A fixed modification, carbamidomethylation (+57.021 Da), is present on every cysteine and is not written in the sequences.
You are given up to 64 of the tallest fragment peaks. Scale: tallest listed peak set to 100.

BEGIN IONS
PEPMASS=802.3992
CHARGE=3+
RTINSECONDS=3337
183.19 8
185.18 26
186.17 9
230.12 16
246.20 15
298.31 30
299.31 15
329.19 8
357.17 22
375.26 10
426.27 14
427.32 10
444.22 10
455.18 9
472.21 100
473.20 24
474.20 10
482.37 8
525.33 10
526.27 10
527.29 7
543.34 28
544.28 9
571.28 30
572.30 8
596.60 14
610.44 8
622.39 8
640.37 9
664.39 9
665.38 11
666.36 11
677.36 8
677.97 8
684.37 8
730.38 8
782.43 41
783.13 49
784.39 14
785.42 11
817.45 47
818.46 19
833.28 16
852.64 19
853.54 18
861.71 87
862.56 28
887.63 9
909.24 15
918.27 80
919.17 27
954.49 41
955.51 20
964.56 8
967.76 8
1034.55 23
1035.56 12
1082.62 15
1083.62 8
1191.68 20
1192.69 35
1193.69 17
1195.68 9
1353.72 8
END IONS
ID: (pyro)-QMNDVLGTPLSALKHPETDEAR (99%)
Chemical formula: C102H165N29O36S; Matched intensity: 53%; Cleavages seen: 13 of 21; Species: Trypanosoma brucei; Measured neutral mass: 2404.176 Da; Order not fixed by the main ion series: Q1-N3, P9-L10, S11-A12, P16-D19, A21-R22
Assigned peaks:
246.20: y2
329.19: a3
357.17: b3
375.26: y3
444.22: a4
455.18: b4-NH3
472.21: b4
571.28: b5
572.30: b5 13C
677.36: y12++
684.37: b6
782.43: y14++
817.45: y7
818.46: y7 13C
833.28: y15++
852.64: y16-H2O++
861.71: y16++
918.27: y17++
954.49: y8
955.51: y8 13C
967.76: y18++
1034.55: b10-H2O
1082.62: y9
1083.62: y9 13C
1195.68: y10
1353.72: y12

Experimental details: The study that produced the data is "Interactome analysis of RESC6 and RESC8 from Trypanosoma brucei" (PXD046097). The analysed material came from Trypanosoma brucei. Biotin labelling (100 µM, 20 min), mitochondrial isolation, streptavidin bead pulldown, SDS-aided on-bead precipitation and trypsin digestion; nano-LC on a 65 cm CSH C18 column, Orbitrap Fusion Lumos, DDA with HCD and ion trap MS2. Conditions of this sample: strain: procyclic form 29-13; material: mitochondrial extract; extract: streptavidin pulldown of biotinylated proteins; genotype: RESC6-TurboID, RESC14 RNAi. Digestion was done with trypsin. Instrument: Orbitrap Fusion Lumos (fragmentation by HCD). Fragment m/z values are accurate only to about 0.5.